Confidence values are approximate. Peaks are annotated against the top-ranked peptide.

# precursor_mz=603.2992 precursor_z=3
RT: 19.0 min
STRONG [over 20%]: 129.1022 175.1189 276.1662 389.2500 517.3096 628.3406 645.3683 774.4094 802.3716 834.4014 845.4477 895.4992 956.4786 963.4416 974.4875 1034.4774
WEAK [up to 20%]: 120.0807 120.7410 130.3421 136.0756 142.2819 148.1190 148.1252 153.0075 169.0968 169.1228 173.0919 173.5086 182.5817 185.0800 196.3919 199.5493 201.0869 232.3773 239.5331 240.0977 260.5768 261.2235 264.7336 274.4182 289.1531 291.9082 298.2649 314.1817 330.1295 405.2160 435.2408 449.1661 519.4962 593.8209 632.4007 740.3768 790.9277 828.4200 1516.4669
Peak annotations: 175.1189 is y(1); 276.1662 is y(2); 389.2500 is y(3); 517.3096 is y(4); 645.3683 is y(5); 774.4094 is y(6); 845.4477 is y(7); 974.4875 is y(8); 834.4014 is b(8); 963.4416 is b(9); 1034.4774 is b(10); 628.3406 is y(5)-NH3; 314.1817 is y(5)-H2O++; 828.4200 is y(7)-NH3; 956.4786 is y(8)-H2O; 173.0919 is AE-CO internal; 201.0869 is AE internal; 330.1295 is EAE internal; 449.1661 is EGFD internal; 120.0807 is imm F
Putative peptide: VKEGFDSAEAEQQLTR
Conf.: 0.95
Competing matches: nothing close
Modifications: none; Molecular formula: C76H122N22O29; Mass error: +0.5 ppm; Matched intensity: 61%; Bond coverage: 8 of 15; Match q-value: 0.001; Precursor neutral mass: 1806.876 Da

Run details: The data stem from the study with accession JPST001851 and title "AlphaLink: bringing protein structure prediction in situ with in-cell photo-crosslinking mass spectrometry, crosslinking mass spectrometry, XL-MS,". Biological source: Escherichia coli. Photo-leucine labelled E. coli UV-crosslinked in cells; membrane enrichment, SDS-PAGE in-gel trypsin digestion, SCX then SEC fractionation; C18 nanoLC on Orbitrap Fusion Lumos, DDA, decision-tree HCD, Orbitrap MS2. Experimental condition: run type: fraction series; strain: K12; material: cells; treatment: photo-leucine labelling and in-cell UV crosslinking; dose: 0.75 mM photo-leucine; time: 22 h growth; medium: M9 minimal medium with 0.2% glucose; extract: membrane fraction, crosslinked peptides enriched by SCX and SEC; fraction: SCX18_SEC6. The proteins were cleaved with trypsin. Measurements were performed with Orbitrap Fusion Lumos as the instrument.